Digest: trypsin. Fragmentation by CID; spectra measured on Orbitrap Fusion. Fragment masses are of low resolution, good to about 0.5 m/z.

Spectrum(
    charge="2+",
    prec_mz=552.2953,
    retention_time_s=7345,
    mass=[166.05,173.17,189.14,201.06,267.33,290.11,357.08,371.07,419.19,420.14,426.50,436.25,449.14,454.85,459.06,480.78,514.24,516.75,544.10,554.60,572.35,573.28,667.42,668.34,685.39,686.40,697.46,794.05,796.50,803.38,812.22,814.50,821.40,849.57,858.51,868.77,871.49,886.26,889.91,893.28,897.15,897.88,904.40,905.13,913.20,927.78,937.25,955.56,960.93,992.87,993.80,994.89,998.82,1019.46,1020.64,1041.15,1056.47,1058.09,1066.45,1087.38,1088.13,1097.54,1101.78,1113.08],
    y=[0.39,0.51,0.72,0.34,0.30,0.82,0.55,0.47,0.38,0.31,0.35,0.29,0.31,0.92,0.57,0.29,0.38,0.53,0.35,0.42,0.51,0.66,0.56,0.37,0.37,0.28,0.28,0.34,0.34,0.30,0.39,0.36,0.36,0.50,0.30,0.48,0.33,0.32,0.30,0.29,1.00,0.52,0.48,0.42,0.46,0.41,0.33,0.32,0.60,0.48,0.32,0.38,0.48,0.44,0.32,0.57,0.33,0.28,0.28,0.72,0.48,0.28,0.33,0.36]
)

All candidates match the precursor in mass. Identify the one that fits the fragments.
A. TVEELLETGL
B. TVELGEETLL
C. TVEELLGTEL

A

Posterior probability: 99%
Peak assignments: 173.17 -> a2; 189.14 -> y2; 201.06 -> b2; 290.11 -> y3; 419.19 -> y4; 459.06 -> b4; 572.35 -> b5; 685.39 -> b6; 814.50 -> b7